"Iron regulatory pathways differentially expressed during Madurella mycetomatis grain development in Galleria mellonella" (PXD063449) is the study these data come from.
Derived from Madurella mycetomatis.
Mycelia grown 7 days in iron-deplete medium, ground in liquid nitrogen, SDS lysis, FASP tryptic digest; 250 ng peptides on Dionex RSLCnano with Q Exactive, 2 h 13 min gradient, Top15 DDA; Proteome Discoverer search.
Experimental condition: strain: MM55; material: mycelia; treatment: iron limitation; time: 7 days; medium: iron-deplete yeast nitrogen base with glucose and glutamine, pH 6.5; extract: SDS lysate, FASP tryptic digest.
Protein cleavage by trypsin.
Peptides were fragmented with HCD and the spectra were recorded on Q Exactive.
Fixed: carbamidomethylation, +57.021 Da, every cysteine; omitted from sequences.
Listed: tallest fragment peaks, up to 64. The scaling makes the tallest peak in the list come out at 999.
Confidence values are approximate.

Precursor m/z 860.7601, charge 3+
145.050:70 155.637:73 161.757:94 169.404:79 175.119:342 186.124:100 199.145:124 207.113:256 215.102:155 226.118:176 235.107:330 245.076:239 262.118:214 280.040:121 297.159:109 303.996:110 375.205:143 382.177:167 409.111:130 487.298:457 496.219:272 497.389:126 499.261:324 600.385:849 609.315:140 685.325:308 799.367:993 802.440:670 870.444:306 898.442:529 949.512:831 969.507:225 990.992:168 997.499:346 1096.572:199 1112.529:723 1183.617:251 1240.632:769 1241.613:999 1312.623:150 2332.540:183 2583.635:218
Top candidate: RNEVGENVVDEVGSFFSDIGGVVR (confidence 99%)
Elemental formula: C111H174N32O39; Explained intensity: 72%; Bonds covered: 14 of 23; Taxon: Madurella mycetomatis; Order not fixed by the main ion series: R1-V4, G5-E6, E11-V12, S17-D18, G20-V23
Matched peaks:
* 175.119 = y1
* 199.145 = int VV
* 207.113 = int SF-28
* 215.102 = int VD
* 235.107 = int SF
* 245.076 = int DE
* 382.177 = b3-18
* 487.298 = y5
* 499.261 = b4
* 600.385 = y6
* 685.325 = b6
* 799.367 = b7
* 802.440 = y8
* 870.444 = a8
* 898.442 = b8
* 949.512 = y9
* 969.507 = a9
* 997.499 = b9
* 1096.572 = y10
* 1112.529 = b10
* 1183.617 = y11
* 1240.632 = y12